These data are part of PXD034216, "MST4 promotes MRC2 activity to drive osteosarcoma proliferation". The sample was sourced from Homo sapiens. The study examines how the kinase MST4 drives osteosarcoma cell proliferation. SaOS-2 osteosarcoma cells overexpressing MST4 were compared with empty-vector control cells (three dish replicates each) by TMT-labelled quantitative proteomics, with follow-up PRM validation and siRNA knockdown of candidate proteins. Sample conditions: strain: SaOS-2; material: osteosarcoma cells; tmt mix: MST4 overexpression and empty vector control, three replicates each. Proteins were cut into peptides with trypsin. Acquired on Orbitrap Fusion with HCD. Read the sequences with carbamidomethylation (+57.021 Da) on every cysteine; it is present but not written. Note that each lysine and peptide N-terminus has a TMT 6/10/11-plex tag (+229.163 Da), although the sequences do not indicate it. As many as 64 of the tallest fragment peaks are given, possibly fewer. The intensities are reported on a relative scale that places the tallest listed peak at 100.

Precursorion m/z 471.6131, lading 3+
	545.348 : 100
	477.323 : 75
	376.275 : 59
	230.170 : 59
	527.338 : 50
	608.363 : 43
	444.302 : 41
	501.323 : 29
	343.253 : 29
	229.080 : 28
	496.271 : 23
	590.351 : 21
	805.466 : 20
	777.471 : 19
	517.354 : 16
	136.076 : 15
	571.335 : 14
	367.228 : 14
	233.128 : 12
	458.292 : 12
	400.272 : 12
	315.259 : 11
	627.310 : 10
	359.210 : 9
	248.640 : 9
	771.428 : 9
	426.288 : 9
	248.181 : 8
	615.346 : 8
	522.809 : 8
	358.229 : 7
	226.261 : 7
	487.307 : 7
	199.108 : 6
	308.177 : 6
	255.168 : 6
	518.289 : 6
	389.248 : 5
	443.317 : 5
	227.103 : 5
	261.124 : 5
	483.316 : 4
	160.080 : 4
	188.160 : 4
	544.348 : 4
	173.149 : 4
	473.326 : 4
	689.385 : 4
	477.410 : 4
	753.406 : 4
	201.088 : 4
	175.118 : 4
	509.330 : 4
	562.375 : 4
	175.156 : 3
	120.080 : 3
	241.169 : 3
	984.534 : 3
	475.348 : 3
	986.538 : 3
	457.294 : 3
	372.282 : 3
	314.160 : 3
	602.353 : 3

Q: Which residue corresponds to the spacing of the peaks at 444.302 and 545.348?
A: Between the peaks lies a gap of 101.046, matching threonine (T), for which the residue mass is 101.048.

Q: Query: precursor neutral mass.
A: 1411.817 Da = 3 × (m/z − 1.00728).

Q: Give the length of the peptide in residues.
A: 8 residues in total.

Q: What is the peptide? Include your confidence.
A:
* ITTPYMTK, almost certain

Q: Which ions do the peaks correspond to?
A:
545.348,b3
477.323,y2
376.275,y1
230.170,cleaved tag
527.338,b3-H2O
608.363,y3
444.302,b2
343.253,b1
590.351,y3-H2O
805.466,b5
777.471,a5
517.354,a3
136.076,imm Y
233.128,int PY-CO
315.259,a1
771.428,y4
426.288,b2-H2O
199.108,int TP
261.124,int PY